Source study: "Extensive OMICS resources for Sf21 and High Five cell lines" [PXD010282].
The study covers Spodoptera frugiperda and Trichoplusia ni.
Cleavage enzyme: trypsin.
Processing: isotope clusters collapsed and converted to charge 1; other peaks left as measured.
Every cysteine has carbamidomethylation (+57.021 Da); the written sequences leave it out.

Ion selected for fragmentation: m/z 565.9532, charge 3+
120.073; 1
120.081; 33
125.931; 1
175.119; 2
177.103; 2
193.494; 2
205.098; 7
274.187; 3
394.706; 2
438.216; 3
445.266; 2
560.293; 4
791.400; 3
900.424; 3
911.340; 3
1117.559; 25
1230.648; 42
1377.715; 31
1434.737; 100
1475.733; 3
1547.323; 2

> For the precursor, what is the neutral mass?
1694.838 Da, where the mass equals 3 times (m/z − 1.00728).

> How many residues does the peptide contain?
Its length is 15 residues.

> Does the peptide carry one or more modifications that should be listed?
None to report.

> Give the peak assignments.
y12	1434.737
y10	1230.648
imm. F	120.081
y11	1377.715
y9	1117.559
int. GF	205.098
y4	560.293
y13++	791.400
y7-NH3	900.424
y6++	394.706
y3	445.266
y1	175.119
int. GF-CO	177.103

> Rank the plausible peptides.
* GGFGFLSLEVEDNRR: 99%

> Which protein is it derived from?
Cold shock domain-containing protein E1 (LOC113501721, A0A7E5WEA3, Trichoplusia ni), residues 763 to 777.

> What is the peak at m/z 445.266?
m/z 445.266 is labelled y3, which refers to the last 3 residues (NRR), charge 1+.

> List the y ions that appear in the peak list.
y1, y3, y4, y6, y9, y10, y11, y12 and y13.

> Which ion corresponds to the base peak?
m/z 1434.737 corresponds to y12, i.e. the last 12 residues (GFLSLEVEDNRR), charge 1+.